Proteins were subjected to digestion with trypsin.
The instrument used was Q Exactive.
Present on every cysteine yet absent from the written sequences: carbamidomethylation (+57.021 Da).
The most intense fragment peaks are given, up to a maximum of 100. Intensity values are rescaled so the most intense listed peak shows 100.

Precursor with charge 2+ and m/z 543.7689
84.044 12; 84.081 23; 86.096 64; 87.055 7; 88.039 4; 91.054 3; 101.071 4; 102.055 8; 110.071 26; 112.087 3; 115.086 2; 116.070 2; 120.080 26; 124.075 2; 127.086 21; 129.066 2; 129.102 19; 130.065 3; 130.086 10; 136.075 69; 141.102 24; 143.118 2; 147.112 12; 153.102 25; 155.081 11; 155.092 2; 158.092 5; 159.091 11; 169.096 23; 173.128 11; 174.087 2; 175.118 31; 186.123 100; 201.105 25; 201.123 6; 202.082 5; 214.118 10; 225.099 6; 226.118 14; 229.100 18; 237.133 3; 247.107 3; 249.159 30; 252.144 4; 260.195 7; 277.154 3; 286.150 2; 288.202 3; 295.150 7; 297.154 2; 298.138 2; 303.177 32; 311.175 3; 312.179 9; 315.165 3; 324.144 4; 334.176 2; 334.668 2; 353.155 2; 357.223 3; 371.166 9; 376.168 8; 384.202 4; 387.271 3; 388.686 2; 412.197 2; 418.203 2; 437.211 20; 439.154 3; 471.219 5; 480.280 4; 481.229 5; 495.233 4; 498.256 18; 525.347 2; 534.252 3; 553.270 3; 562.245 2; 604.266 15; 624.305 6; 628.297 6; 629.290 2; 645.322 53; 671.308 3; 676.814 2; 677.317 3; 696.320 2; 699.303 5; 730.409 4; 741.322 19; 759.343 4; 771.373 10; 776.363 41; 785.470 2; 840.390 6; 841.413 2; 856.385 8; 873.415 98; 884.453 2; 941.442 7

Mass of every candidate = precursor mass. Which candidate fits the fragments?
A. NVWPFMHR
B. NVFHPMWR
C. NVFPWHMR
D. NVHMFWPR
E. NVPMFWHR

Choice E, NVPMFWHR. Match counts for b and y ions: 5 for A, 5 for B, 5 for C, 5 for D and 9 for E.

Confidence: 99%
Matched peaks: 87.055 (a1), 110.071 (imm(H)), 112.087 (imm(R-NH3)), 120.080 (imm(F)), 158.092 (y1-NH3), 159.091 (imm(W)), 175.118 (y1), 186.123 (a2), 201.105 (internal-PM-CO), 214.118 (b2), 229.100 (internal-PM), 295.150 (y2-NH3), 312.179 (y2), 324.144 (internal-WH), 376.168 (internal-PMF), 388.686 (y5++), 437.211 (y6++), 481.229 (y3-NH3), 498.256 (y3), 562.245 (internal-PMFW), 628.297 (y4-NH3), 645.322 (y4), 699.303 (internal-PMFWH), 759.343 (y5-NH3), 776.363 (y5), 856.385 (y6-NH3), 873.415 (y6)